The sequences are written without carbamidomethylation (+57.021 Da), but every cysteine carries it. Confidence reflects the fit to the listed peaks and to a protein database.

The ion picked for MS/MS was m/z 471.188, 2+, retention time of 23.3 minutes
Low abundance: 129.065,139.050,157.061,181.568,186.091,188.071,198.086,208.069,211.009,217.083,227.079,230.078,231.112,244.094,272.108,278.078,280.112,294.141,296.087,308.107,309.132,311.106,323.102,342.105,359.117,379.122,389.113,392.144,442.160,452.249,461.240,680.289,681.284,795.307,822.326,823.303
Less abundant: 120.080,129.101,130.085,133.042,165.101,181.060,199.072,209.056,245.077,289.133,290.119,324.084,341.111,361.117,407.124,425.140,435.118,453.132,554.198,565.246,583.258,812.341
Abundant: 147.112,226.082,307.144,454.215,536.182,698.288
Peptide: ENDEFCK
Match confidence: firm, 99%
Mods: only the fixed ones; Matched intensity: 58%; From protein: Sorbitol dehydrogenase (SORD, Q00796); Protein's organism: Homo sapiens; Observed mass: 940.361 Da; Stretches of unproven order: none
Assigned peaks: [(120.080, "Imm-F"), (130.085, "y1-NH3+"), (147.112, "y1+"), (217.083, "DE-CO internal"), (226.082, "b2-H2O+"), (230.078, "ND internal"), (244.094, "b2+"), (245.077, "DE internal"), (280.112, "FC-CO internal"), (289.133, "y2-H2O+"), (290.119, "y2-NH3+"), (307.144, "y2+"), (308.107, "FC internal"), (341.111, "b3-H2O+"), (359.117, "b3+"), (392.144, "DEF internal"), (454.215, "y3+"), (565.246, "y4-H2O+"), (583.258, "y4+"), (698.288, "y5+"), (795.307, "y6-NH3+"), (812.341, "y6+")]

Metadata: This sample is of Homo sapiens origin. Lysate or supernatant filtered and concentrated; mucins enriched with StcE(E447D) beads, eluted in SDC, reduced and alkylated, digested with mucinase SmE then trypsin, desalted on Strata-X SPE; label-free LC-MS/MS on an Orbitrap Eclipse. The peptides come from proteins digested with trypsin. Tandem mass spectra were obtained on Orbitrap Eclipse by means of HCD fragmentation.